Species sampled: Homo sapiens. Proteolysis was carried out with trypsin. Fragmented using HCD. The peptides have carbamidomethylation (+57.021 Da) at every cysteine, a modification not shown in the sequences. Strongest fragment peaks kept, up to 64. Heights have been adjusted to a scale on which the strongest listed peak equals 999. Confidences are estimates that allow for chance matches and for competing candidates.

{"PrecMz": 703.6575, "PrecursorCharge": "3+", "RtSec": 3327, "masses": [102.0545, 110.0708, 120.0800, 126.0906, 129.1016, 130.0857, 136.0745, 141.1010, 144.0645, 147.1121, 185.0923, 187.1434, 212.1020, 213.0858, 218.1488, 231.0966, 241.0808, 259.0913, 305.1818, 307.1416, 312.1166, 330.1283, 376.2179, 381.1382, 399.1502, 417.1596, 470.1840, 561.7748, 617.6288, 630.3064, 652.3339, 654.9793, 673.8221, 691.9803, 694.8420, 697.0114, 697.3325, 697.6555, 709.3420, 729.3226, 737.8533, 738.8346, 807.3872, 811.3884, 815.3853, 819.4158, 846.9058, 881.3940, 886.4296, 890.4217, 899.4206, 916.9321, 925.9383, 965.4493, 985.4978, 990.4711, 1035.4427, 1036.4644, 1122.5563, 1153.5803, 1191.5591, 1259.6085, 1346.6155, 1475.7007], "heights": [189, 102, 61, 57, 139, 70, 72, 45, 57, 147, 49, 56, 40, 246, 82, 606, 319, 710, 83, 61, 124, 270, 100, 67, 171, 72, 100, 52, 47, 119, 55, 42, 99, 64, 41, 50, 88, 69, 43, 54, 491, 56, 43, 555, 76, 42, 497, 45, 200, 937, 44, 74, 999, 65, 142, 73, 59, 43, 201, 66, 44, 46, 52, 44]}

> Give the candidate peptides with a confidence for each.
(ac)-SEASAFGASHHVAYFEASAK, very strong, 99%

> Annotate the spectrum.
y1 at 147.1121; y2 at 218.1488; y3 at 305.1818; y4 at 376.2179; y6 at 652.3339; y7 at 815.3853; y8 at 886.4296; y9 at 985.4978; y10 at 1122.5563; y10^2 at 561.7748; y11 at 1259.6085; y11^2 at 630.3064; y12^2 at 673.8221; y13^2 at 709.3420; y14^2 at 737.8533; y15^2 at 811.3884; y16^2 at 846.9058; y17^2 at 890.4217; y18^2 at 925.9383; y18^3 at 617.6288; y19^2 at 990.4711; b2 at 259.0913; b3 at 330.1283; b4 at 417.1596; b14^2 at 729.3226; y1-H2O at 129.1016; y1-NH3 at 130.0857; y18-H2O^2 at 916.9321; b2-H2O at 241.0808; b3-H2O at 312.1166; b4-H2O at 399.1502; b5-H2O at 470.1840; a1 at 102.0545; a2 at 231.0966; parent-H2O^3 at 697.6555; H immonium at 110.0708; F immonium at 120.0800; Y immonium at 136.0745